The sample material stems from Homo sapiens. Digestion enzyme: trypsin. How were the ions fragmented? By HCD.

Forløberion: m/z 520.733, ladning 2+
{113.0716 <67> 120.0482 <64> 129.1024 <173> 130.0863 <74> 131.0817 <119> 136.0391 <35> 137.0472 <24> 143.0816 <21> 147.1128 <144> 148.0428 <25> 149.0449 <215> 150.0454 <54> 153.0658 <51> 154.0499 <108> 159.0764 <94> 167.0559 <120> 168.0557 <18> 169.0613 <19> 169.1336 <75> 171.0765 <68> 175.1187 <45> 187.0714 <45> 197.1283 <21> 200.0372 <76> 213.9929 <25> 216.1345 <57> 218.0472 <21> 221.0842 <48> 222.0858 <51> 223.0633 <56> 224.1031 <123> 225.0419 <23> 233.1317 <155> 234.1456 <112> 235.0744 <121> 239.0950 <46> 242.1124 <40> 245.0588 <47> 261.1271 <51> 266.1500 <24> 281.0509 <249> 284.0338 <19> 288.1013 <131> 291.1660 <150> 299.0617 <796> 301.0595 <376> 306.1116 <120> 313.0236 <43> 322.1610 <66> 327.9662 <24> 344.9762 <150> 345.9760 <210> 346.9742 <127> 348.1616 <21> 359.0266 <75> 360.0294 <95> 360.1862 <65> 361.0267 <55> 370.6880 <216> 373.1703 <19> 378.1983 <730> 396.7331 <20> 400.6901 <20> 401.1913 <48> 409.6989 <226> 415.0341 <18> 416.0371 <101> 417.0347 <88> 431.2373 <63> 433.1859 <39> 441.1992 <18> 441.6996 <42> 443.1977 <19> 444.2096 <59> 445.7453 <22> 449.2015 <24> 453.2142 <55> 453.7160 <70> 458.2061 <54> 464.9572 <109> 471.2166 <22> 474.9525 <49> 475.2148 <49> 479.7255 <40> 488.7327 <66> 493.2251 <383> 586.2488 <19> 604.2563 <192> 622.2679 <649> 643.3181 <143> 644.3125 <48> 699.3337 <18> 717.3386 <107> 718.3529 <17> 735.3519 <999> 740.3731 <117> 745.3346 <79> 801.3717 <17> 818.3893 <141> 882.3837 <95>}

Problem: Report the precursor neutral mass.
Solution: 1039.451 Da, the result of (m/z minus 1.00728) times 2.

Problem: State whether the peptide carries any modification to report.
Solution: Yes, the following: oxidation on M3.

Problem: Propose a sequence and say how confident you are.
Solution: ASM(ox)LEDSGSK [confident, 99%]

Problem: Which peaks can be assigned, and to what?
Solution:
* 735.3519 = y7
* 378.1983 = y4
* 622.2679 = y6
* 493.2251 = y5
* 409.6989 = y8-64^2
* 604.2563 = y6-18
* 129.1024 = y1-18
* 233.1317 = int. M(ox)L-28
* 291.1660 = y3
* 147.1128 = y1
* 818.3893 = y8-64
* 288.1013 = b3-18
* 235.0744 = int. SM(ox)
* 306.1116 = b3
* 131.0817 = a2
* 234.1456 = y2
* 717.3386 = y7-18
* 882.3837 = y8
* 159.0764 = b2
* 130.0863 = y1-17
* 488.7327 = precursor-64^2
* 360.1862 = y4-18
* 216.1345 = y2-18
* 261.1271 = int. M(ox)L
* 475.2148 = y5-18
* 441.6996 = y8^2
* 242.1124 = b3-64
* 433.1859 = y8-17^2
* 348.1616 = int. SM(ox)L

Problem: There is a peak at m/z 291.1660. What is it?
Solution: The peak at m/z 291.1660 comes from y3, that is, the last 3 residues (GSK), charge 1+.

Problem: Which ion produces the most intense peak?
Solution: The annotation at m/z 735.3519 is y7, which stands for the last 7 residues (LEDSGSK), charge 1+.

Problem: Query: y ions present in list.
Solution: y1, y2, y3, y4, y5, y6, y7 and y8.